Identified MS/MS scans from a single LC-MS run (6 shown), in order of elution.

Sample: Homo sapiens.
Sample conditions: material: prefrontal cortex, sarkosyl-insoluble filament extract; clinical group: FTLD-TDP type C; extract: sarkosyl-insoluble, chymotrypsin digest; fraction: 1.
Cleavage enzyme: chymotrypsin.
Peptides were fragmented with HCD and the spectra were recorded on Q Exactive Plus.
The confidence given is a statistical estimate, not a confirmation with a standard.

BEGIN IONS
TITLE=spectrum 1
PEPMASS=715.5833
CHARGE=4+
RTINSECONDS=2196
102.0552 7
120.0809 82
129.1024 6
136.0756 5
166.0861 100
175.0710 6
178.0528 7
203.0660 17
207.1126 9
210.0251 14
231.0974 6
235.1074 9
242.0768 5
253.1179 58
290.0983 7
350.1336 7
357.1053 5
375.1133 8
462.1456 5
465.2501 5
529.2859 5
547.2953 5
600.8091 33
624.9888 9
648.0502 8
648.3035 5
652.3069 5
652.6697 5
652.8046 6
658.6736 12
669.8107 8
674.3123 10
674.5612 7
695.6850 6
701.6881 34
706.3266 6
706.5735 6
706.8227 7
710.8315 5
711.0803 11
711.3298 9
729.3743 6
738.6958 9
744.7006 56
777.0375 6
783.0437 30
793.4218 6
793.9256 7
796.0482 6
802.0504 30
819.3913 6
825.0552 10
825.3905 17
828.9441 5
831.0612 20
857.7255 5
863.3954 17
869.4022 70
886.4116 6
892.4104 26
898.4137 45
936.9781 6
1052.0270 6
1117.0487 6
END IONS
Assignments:
166.0861 y1+ +F
253.1179 y2+ +S
547.2953 b5+
465.2501 b8++ +PER
600.8091 b11++ +VGD
729.3743 b13++ +KE
793.4218 b14++ +K
529.2859 b14+++
828.9441 b15++ +A
936.9781 b17++ +SE
624.9888 b17+++
658.6736 b18+++ +T
1052.0270 b19++ +E
701.6881 b19+++
744.7006 b20+++ +E
783.0437 b21+++ +N[+0.9840]
802.0504 b22+++ +G
831.0612 b23+++ +S
869.4022 b24+++ +D
898.4137 b25+++ +S
235.1074 y2-H2O+
350.1336 y3-H2O+
710.8315 precursor-H2O++++
711.0803 precursor-NH3++++
175.0710 SD-CO internal
203.0660 SD internal
231.0974 ET internal
290.0983 SDS internal
375.1133 N[+0.9840]GSD internal
102.0552 immonium E
120.0809 immonium F
136.0756 immonium Y
711.3298 precursor-NH3++++ isotope
793.9256 b14++ isotope
Call: RAGVYPERVGDKEKASETEEN[+0.9840]GSDSF picked at isotope +1, probability 0.85 / another sequence or form, probability 0.15
Mods: deamidation on N21; Calculated mass: 2857.3002 Da; Source protein: Dynamin-1 (DNM1, Q05193)

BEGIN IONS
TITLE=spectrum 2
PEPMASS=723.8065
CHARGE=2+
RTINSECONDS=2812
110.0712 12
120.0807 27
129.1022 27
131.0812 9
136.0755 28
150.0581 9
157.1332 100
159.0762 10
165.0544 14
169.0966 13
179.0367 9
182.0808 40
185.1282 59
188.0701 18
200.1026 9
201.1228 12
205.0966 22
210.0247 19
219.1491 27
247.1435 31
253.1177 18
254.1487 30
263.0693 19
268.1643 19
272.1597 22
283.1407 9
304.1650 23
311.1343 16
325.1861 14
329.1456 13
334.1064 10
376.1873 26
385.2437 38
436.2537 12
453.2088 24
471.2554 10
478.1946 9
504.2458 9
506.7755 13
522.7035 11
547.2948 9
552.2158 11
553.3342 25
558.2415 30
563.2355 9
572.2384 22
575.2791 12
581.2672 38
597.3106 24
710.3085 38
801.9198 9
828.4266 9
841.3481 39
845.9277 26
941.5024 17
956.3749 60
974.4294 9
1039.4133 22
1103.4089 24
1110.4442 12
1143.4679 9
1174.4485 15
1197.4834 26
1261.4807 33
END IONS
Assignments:
182.0808 y1+ +Y
453.2088 y3+ +RD
581.2672 y4+ +Q
710.3085 y5+ +E
841.3481 y6+ +M
956.3749 y7+ +D
1103.4089 y8+ +M[+15.9949]
1174.4485 y9+ +A
1261.4807 y10+ +S
185.1282 b2+ +AL
272.1597 b3+ +S
1039.4133 y8-CH4SO+
1110.4442 y9-CH4SO+
1197.4834 y10-CH4SO+
254.1487 b3-H2O+
325.1861 b4-H2O+
157.1332 a2+
131.0812 SA-CO internal
159.0762 SA internal
201.1228 LS internal
263.0693 M[+15.9949]D internal
334.1064 AM[+15.9949]D internal
136.0755 immonium Y
Call: ALSAM[+15.9949]DMEQRDY picked at isotope +1, probability 0.99
Mods: oxidation on M5; Calculated mass: 1444.5963 Da; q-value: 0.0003; Source protein: Glutaminase kidney isoform, mitochondrial (GLS, O94925)

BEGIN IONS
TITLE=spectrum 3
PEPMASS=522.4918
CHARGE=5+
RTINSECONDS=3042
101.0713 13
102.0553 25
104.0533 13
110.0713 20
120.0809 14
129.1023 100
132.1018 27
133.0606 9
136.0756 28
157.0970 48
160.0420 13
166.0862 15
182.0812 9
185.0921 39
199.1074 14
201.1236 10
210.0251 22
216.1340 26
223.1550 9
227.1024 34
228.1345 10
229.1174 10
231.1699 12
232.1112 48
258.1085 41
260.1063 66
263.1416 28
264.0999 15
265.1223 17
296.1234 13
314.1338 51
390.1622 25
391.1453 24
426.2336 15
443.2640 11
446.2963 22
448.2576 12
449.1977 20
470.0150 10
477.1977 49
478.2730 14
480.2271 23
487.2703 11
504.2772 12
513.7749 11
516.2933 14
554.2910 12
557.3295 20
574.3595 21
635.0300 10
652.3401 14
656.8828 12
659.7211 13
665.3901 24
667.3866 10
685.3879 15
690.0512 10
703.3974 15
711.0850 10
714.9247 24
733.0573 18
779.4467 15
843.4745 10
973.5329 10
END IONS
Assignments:
132.1018 y1+ +L
231.1699 y2+ +V
446.2963 y4+ +SK
574.3595 y5+ +Q
703.3974 y6+ +E
659.7211 y17+++
711.0850 y19+++ +PG
185.0921 b2+ +SP
314.1338 b3+ +E
477.1977 b4+ +Y
557.3295 y5-NH3+
685.3879 y6-H2O+
296.1234 b3-H2O+
157.0970 a2+
390.1622 PEY internal
443.2640 QSKV internal
101.0713 immonium Q
102.0553 immonium E
110.0713 immonium H
136.0756 immonium Y
Call: SPEYPGPSHRIKKTVQVEQSKVL picked at isotope +1, probability 0.90
Mods: none; Calculated mass: 2606.4180 Da; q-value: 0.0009; Source protein: Septin-7 (SEPTIN7, Q16181)

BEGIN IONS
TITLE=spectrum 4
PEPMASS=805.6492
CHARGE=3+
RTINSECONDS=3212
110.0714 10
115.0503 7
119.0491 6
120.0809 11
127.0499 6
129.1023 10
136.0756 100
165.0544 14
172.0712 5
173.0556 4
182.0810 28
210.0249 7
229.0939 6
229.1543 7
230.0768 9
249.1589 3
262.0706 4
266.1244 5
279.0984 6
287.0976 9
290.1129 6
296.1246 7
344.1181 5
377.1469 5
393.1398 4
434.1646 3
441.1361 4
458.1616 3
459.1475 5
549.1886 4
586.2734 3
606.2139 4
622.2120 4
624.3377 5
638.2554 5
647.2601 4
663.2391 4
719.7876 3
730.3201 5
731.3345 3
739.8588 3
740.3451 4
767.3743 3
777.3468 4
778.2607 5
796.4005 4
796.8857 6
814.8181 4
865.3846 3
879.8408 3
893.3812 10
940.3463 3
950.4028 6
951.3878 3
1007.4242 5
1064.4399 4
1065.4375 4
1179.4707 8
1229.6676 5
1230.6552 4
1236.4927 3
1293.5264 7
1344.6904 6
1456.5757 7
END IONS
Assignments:
182.0810 y1+ +Y
296.1246 y2+ +N
115.0503 b2+ +GG
172.0712 b3+ +G
229.0939 b4+ +G
586.2734 b8+
730.3201 b10+ +GS
893.3812 b11+ +Y
950.4028 b12+ +G
1007.4242 b13+ +G
1064.4399 b14+ +G
1179.4707 b15+ +D
1236.4927 b16+ +G
1293.5264 b17+ +G
647.2601 b17++
1456.5757 b18+ +Y
814.8181 b20++ +N[+0.9840]G
279.0984 y2-NH3+
393.1398 y4-NH3+
622.2120 y7-NH3+
940.3463 y10-H2O+
638.2554 b17-H2O++
719.7876 b18-H2O++
879.8408 b21-NH3++
865.3846 a11+
173.0556 GD internal
230.0768 GGD internal
287.0976 GGGD internal
344.1181 DGGN internal
377.1469 N[+0.9840]GFG internal
120.0809 immonium F
136.0756 immonium Y
1065.4375 b14+ isotope
Call: GGGGGGSRGSYGGGDGGYN[+0.9840]GFGGDGGNY picked at isotope +1, probability 0.85 / another sequence or form, probability 0.15
Mods: deamidation on N19; Calculated mass: 2412.9228 Da; Source protein: Heterogeneous nuclear ribonucleoprotein A3 (HNRNPA3, P51991)

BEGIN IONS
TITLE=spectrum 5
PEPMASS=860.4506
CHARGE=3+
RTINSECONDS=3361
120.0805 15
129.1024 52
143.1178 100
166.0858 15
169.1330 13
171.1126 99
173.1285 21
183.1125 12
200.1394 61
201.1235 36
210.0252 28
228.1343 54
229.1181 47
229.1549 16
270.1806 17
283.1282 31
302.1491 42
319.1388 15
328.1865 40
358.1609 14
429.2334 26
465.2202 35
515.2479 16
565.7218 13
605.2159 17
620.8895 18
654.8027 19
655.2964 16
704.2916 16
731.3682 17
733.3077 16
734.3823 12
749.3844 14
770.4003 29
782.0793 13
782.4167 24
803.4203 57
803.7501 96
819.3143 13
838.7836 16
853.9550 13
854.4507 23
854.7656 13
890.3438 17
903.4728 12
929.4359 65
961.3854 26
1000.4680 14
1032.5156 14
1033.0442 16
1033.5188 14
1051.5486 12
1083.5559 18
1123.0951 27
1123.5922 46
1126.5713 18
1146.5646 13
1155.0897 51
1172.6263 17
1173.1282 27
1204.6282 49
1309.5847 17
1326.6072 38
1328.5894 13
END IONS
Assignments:
302.1491 y2+ +PW
465.2202 y3+ +Y
749.3844 y5+ +RQ
853.9550 y14++
1126.5713 y19++
1155.0897 y20++ +G
1204.6282 y21++ +V
803.4203 y21+++
171.1126 b2+ +AV
270.1806 b3+ +V
1123.0951 y20-CH4SO++
1146.5646 y20-NH3++
1172.6263 y21-CH4SO++
143.1178 a2+
838.7836 precursor-CH4SO+++
854.4507 precursor-NH3+++
358.1609 EEV internal
803.7501 y21+++ isotope
1123.5922 y20-CH4SO++ isotope
1173.1282 y21-CH4SO++ isotope
Call: AVVGSTEEVKIGNKM[+15.9949]AKARQYPW picked at isotope +1, probability 0.90
Mods: oxidation on M15; Calculated mass: 2577.3373 Da; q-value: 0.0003; Source protein: Septin-11 (SEPTIN11, Q9NVA2)

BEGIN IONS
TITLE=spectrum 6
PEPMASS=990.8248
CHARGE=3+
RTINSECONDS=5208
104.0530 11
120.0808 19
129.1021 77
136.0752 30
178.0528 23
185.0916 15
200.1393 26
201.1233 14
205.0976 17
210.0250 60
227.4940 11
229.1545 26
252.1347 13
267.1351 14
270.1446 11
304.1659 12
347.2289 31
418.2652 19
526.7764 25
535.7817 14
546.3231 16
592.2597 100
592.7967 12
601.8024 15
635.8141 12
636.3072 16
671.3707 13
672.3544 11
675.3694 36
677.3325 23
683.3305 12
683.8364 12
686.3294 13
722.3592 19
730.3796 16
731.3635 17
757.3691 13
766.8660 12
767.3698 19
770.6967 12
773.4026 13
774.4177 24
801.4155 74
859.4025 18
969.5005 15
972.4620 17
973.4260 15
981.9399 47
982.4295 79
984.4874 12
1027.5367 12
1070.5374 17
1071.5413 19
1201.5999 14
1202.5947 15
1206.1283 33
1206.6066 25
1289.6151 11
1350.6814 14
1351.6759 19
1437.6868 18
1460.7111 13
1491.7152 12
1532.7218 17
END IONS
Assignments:
347.2289 y3+ +KSL
418.2652 y4+ +A
546.3231 y5+ +Q
675.3694 y6+ +E
1350.6814 y13+
730.3796 b7+
801.4155 b8+ +A
969.5005 b10+ +PA
535.7817 b11++ +T
1201.5999 b12+ +M
1460.7111 b15+ +STA
201.1233 y2-H2O+
1491.7152 y15-NH3+
526.7764 b11-H2O++
592.7967 b12-NH3++
635.8141 b13-H2O++
636.3072 b13-NH3++
686.3294 b14-H2O++
722.3592 b15-NH3++
757.3691 b16-H2O++
984.4874 precursor-NH3+++
252.1347 TAP-H2O internal
270.1446 TAP internal
104.0530 immonium M
1202.5947 b12+ isotope
1351.6759 y13+ isotope
Call: SVGRQTTAPATMSTAASGTTM[+15.9949]GLVEQAKSL picked at isotope +2, probability 0.85 / another sequence or form, probability 0.15
Mods: oxidation on M21; Calculated mass: 2967.4641 Da; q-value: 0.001; Source protein: Calcium/calmodulin-dependent protein kinase type II subunit beta (CAMK2B, Q13554)